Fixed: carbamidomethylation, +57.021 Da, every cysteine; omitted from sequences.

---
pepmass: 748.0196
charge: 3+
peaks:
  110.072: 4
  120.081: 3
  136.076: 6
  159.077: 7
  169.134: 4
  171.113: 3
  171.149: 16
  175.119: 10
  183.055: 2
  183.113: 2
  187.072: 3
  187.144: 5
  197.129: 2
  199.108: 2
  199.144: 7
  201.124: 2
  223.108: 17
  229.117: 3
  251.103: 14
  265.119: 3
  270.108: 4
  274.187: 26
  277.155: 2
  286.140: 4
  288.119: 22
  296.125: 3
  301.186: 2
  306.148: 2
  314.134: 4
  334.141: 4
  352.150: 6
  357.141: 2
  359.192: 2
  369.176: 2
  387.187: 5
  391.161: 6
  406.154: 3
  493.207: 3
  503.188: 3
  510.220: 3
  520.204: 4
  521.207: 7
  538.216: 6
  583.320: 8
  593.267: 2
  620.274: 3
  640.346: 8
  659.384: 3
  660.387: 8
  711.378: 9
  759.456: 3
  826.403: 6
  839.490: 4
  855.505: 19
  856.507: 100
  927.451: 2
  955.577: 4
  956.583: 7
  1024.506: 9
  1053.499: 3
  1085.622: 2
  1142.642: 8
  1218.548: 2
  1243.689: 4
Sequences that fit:
1) VVTGLDHDFSM[+15.9949]PTDAGPPDVR 0.90
Elemental formula: C96H148N26O34S; Matched intensity: 34%; Bond coverage: 9 of 20; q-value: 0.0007; Neutral mass: 2241.037 Da
What each peak is: 110.072 = immonium H, 120.081 = immonium F, 171.149 = a2, 175.119 = y1, 199.144 = b2, 270.108 = internal TDA-H2O, 274.187 = y2, 286.140 = internal GLD, 288.119 = internal TDA, 296.125 = internal PTD-H2O, 314.134 = internal PTD, 387.187 = internal TGLD, 583.320 = y5, 640.346 = y6, 711.378 = y7, 826.403 = y8, 927.451 = y9, 1024.506 = y10, 1053.499 = b10-H2O, 1218.548 = b11

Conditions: The study covers Spodoptera frugiperda and Trichoplusia ni. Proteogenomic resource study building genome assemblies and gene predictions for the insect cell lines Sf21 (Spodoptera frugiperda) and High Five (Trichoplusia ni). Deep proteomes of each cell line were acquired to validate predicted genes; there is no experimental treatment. Conditions of this sample: strain: Sf21; material: cells; extract: tryptic peptides, high pH reversed-phase prefractionated; method: MaxQuant Andromeda peak list, HCD FTMS. Digest: trypsin. Where isotope peaks gave a fragment's charge, it was converted to its singly charged m/z.